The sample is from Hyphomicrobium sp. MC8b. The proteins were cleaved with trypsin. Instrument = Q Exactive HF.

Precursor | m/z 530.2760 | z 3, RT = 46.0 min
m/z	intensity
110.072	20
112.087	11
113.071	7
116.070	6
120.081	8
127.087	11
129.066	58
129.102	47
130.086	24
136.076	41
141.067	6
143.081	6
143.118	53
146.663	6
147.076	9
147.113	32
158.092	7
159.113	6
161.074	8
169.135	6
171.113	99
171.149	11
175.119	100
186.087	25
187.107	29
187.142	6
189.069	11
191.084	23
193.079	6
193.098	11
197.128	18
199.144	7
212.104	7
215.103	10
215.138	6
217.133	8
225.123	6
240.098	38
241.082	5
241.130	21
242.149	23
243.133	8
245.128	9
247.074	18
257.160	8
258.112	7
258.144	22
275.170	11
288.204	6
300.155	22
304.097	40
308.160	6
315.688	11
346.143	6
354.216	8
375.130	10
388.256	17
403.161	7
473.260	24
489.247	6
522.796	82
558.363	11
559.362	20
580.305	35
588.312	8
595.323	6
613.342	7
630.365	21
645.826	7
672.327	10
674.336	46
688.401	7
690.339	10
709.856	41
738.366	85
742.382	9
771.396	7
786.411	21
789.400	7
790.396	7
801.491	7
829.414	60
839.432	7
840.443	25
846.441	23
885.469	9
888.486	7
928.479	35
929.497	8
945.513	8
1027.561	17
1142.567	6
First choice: LGAGMDVVSEGELRR
P(correct): 99%
Monoisotopic mass: 1587.8039 Da; Error: +1.4 ppm; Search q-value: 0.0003; Residues whose order the peaks leave open: S9-E10, G11-R14
Fragment ions: y1 at 175.119 | b2 at 171.113 | y14++ at 738.366 | y9++ at 522.796 | y7-NH3 at 829.414 | int(GA) at 129.066 | a2 at 143.118 | y12++ at 674.336 | y13++ at 709.856 | int(GMD) at 304.097 | y10++ at 580.305 | y8-NH3 at 928.479 | int(VS) at 187.107 | int(GAG) at 186.087 | y8++ at 473.260 | b3 at 242.149 | y7 at 846.441 | int(GEL) at 300.155 | y5 at 630.365 | int(MD) at 247.074 | y9-NH3 at 1027.561 | int(VV-CO) at 171.149 | int(GM) at 189.069 | y5++ at 315.688 | imm. R-NH3 at 112.087 | int(DV) at 215.103 | int(AGMD) at 375.130 | y6-NH3 at 742.382 | y8 at 945.513 | int(EL) at 243.133 | int(GM-CO) at 161.074 | y5-NH3 at 613.342 | y11++ at 645.826 | int(GMDV) at 403.161 | y1-NH3 at 158.092 | int(VV) at 199.144 | int(EL-H2O) at 225.123 | y10-NH3 at 1142.567 | int(EL-CO) at 215.138 | int(MDV) at 346.143 | int(VS-CO) at 159.113